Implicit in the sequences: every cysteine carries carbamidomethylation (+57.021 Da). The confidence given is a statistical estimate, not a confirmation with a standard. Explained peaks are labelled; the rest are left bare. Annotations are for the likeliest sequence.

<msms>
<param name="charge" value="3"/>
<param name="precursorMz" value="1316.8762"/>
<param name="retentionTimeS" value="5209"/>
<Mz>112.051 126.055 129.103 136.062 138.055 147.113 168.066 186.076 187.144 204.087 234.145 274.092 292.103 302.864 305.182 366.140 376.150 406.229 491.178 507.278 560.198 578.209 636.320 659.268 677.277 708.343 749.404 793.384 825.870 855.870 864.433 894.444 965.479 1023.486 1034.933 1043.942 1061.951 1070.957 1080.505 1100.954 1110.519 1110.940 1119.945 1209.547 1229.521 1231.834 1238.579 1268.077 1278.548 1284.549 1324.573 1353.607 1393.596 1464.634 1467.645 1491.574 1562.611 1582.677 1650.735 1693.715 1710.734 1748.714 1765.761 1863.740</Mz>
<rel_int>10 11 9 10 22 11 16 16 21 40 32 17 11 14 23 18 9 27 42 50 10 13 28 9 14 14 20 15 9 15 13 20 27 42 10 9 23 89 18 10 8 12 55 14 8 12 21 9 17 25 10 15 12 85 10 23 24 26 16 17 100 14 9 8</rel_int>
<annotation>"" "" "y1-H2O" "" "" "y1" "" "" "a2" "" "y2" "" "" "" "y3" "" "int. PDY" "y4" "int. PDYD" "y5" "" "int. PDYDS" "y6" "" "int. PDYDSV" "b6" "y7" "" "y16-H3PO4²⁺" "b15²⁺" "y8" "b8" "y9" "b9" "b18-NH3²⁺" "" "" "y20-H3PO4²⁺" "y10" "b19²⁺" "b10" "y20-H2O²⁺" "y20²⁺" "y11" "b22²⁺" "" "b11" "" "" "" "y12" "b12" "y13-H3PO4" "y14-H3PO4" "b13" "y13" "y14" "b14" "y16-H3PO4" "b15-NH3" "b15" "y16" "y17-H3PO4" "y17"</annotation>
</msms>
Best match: TINNQHSVESQDNDQPDYDSVAS[Phospho]DEDTDLETTASK
Conf.: 99%
Calculated monoisotopic mass: 3947.5978 Da | Backbone bonds with an ion: 25 of 34 | From protein: ARF GTPase-activating protein GIT2 (GIT2, Q14161) | Observed mass: 3947.607 Da | Order not shown by the fragments: T1-H6, S7-V8, P16-Y18, S20-V21

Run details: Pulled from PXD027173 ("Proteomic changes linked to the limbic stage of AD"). The biological material was derived from Homo sapiens. Sample details: material: brain tissue, entorhinal cortex; clinical group: Alzheimer's disease (Braak stage III-IV); extract: Fe(III)-IMAC phosphopeptide enrichment. Protein cleavage by trypsin. MS/MS on Q Exactive HF, fragmentation by HCD.